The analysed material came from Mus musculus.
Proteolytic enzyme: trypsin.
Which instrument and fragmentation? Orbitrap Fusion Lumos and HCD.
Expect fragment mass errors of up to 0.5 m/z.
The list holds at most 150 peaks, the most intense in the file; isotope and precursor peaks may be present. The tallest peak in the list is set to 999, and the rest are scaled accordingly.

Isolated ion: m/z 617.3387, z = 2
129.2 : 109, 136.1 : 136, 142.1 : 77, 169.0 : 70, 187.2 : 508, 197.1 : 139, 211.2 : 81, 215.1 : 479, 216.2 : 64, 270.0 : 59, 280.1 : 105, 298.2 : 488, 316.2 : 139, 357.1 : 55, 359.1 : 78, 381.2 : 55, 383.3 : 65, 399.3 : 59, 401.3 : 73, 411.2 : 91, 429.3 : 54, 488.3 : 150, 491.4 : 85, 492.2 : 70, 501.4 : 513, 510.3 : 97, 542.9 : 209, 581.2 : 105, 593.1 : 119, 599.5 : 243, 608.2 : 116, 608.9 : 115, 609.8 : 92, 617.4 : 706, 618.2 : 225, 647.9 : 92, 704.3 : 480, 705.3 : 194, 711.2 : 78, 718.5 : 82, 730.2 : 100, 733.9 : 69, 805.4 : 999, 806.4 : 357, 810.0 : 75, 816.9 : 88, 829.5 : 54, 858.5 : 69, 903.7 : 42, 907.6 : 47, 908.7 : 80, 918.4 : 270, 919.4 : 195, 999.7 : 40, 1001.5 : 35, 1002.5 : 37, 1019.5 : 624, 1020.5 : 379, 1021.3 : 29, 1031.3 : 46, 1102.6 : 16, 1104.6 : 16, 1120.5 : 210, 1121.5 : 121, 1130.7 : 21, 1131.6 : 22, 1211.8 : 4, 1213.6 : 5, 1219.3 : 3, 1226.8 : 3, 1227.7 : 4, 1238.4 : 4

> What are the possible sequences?
ITTLTSEERAL
Confidence in the match: 99%

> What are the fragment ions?
y7 (805.4), y9 (1019.5), y9-H2O²⁺ (501.4), a2 (187.2), b3-H2O (298.2), y6 (704.3), b2 (215.1), y9 iso1 (1020.5), y7 iso1 (806.4), y8 (918.4), y10 (1120.5), y8 iso1 (919.4), y6 iso1 (705.3), y4 (488.3), b2-H2O (197.1), b3 (316.2), y10 iso1 (1121.5), p-H2O²⁺ (608.2), y9²⁺ (510.3), b4-H2O (411.2), y3 (359.1), a4 (401.3), b4 (429.3), y9-NH3 (1002.5), y9-H2O (1001.5)

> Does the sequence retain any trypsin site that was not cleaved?
The chain stayed uncut after R9, which makes 1.

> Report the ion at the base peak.
Peak m/z 805.4 -> y7: the last 7 residues (TSEERAL), charge 1+.

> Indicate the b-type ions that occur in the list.
b2, b3 and b4.

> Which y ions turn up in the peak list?
y3, y4, y6, y7, y8, y9 and y10.